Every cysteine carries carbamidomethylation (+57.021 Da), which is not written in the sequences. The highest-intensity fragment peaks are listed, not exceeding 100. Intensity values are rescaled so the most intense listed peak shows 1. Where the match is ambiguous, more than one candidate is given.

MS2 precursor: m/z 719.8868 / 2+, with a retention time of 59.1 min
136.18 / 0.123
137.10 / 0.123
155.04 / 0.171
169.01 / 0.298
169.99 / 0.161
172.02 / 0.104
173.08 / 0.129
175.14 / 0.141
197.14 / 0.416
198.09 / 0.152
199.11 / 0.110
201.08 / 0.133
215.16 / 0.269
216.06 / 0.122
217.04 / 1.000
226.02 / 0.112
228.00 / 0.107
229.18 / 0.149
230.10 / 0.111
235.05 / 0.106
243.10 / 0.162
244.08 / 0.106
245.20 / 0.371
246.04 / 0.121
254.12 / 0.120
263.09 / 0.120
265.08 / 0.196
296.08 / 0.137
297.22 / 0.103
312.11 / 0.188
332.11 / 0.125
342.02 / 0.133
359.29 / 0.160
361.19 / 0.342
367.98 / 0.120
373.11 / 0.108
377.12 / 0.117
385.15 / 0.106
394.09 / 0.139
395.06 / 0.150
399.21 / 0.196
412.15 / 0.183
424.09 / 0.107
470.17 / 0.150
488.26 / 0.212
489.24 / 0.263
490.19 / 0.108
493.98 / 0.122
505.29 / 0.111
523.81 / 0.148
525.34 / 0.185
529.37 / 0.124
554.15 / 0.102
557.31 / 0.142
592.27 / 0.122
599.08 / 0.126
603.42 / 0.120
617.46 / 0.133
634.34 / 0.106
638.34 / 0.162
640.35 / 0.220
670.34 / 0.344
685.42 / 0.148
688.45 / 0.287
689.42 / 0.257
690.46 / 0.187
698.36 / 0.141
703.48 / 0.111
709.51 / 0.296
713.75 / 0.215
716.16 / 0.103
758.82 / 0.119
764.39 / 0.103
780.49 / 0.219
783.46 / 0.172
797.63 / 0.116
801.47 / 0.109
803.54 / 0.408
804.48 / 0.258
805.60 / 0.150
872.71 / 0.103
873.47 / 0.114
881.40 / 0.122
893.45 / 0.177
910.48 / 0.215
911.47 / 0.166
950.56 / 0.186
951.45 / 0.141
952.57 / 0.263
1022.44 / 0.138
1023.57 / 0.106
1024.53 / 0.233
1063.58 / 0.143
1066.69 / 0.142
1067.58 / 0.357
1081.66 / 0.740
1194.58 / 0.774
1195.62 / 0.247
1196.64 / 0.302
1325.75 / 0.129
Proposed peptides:
  IMLGDEAALLEQK(+8.01) [high, 99%]
Elemental formula: C56[13C]6H107N13[15N]2O21S; Theoretical neutral mass: 1437.7629 Da; Mass error: -2.7 ppm; Cleavages seen: 10 of 12; Organism: Homo sapiens; Precursor neutral mass: 1437.759 Da; Order taken from the database: D5-E6, E11-Q12
Explained peaks: 217.04 (a2) | 1194.58 (y11) | 1081.66 (y10) | 245.20 (b2) | 709.51 (y6) | 1195.62 (y11 isotope) | 1024.53 (y9) | 780.49 (y7) | 525.34 (y4) | 412.15 (y3) | 783.46 (b8-H2O) | 155.04 (y1) | 638.34 (y5) | 1063.58 (y10-H2O) | 1325.75 (y12) | 801.47 (b8)

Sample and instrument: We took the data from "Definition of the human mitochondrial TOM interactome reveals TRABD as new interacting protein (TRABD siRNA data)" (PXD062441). Organism(s): Homo sapiens. Recorded for this sample: strain: HEK293 Flp-In T-REx; material: whole cell lysate; medium: SILAC DMEM high glucose with 10% dialyzed FBS; time: 72 h after siRNA transfection; silac mix: TRABD siRNA versus non-targeting siRNA. Peptides were produced with trypsin as the protease. Measured on Orbitrap Ascend (HCD). Fragment tolerance: 0.5 m/z.